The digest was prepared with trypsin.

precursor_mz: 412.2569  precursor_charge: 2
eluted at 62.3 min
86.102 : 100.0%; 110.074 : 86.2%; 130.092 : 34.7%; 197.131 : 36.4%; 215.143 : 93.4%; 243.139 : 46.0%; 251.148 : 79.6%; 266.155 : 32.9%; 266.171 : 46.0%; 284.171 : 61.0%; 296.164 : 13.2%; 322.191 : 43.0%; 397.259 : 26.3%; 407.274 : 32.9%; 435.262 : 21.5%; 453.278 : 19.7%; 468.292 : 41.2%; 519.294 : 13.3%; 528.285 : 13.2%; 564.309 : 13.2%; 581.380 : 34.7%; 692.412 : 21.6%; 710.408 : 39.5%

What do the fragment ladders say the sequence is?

A neutral mass of 822.499 Da follows from the precursor at m/z 412.2569 with charge 2+.

y series from the C-terminal end, starting value H2O + H+ (19.018):
y2 284.171: +265.153 = possibly H + K
y3 397.259: +113.088 = L/I
y4 468.292: +71.033 = A
y5 581.380: +113.088 = L/I
y6 710.408: +129.028 = E
The whole peptide (MH+) lies 113.10 above the last y ion, matching L/I

That gives LELAL{265.153}; these steps do not settle the rest. Read L as L or I.

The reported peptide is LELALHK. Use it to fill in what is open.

265.153: HK, 265.154 by calculation
Whole peptide: calculated 822.496 Da, measured 822.499.

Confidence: near certain
Fragment ions: y2 = 284.17, y3 = 397.26, y4 = 468.29, y5 = 581.38, y6 = 710.41, b2 = 243.14, y6-H2O = 692.41, a2 = 215.14, int. ALH = 322.19, imm H = 110.07